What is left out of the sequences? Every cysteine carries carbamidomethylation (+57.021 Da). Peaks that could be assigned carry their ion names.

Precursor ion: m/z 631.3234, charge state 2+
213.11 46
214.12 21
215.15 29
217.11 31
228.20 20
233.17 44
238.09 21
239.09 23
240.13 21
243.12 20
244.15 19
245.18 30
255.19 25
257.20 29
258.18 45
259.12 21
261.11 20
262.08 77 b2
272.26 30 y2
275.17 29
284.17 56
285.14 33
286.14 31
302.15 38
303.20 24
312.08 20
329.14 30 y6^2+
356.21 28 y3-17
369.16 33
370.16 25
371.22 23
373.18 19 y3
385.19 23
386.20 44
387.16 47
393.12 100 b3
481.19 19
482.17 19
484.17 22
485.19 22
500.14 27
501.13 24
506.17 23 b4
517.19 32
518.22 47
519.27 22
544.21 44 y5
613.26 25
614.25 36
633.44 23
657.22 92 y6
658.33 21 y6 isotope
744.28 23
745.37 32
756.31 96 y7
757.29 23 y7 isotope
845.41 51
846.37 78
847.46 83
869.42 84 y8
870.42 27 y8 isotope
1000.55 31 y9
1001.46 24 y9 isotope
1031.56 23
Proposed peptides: {"M(ox)NMLVINGTPR": "99%"}
Monoisotopic mass: 1260.6319 Da
Precursor error: +0.3 ppm
Backbone bonds with an ion: 7 of 10
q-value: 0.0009
Protein match: FMN-dependent NADPH-azoreductase (azr, O07529)
Location: 1-11
Stretches of unproven order: M1-N2, N7-G8, P10-R11

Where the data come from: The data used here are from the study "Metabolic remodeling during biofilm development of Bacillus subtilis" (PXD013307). Source organism: Bacillus subtilis subsp. subtilis NCIB 3610 = ATCC 6051 = DSM 10. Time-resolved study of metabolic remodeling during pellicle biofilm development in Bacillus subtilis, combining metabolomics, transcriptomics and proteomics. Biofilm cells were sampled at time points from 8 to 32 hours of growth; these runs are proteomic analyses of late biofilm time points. The sample: strain: NCIB 3610; material: pellicle biofilm cells; time: 28 h. The sample was digested using trypsin. Peptide fragmentation: HCD. Expect fragment mass errors of up to 0.5 m/z.